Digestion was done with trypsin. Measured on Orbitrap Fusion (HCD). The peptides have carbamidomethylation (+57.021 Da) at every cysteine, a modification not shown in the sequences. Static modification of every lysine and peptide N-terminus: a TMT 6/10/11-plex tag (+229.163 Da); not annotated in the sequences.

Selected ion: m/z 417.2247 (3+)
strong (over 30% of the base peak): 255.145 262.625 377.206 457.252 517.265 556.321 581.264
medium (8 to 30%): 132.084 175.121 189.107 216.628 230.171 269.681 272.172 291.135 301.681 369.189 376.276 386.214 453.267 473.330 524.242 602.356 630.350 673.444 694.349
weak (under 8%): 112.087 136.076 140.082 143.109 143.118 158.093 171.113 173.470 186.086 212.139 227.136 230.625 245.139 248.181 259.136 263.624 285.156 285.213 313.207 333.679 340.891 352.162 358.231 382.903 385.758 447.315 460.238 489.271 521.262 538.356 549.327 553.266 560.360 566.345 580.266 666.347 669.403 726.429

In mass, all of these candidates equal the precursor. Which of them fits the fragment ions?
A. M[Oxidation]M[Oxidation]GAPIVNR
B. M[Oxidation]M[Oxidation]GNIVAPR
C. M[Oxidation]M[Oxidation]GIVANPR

Select C (M[Oxidation]M[Oxidation]GIVANPR).

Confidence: 99%
Fragment matches:
y(1) 175.121
y(2) 272.172
y(3) 386.214
y(4) 457.252
y(5) 556.321
y(6) 669.403
y(7) 726.429
b(1) 377.206
b(2) 524.242
b(3) 581.264
b(4) 694.349
y(1)-NH3 158.093
y(2)-NH3 255.145
y(3)-NH3 369.189
b(3)-CH4SO 517.265
b(4)-CH4SO 630.350
a(3) 553.266
internal GI-CO 143.118
internal GI 171.113
internal AN 186.086
internal VAN 285.156
Imm-R-NH3 112.087
intact tag 230.171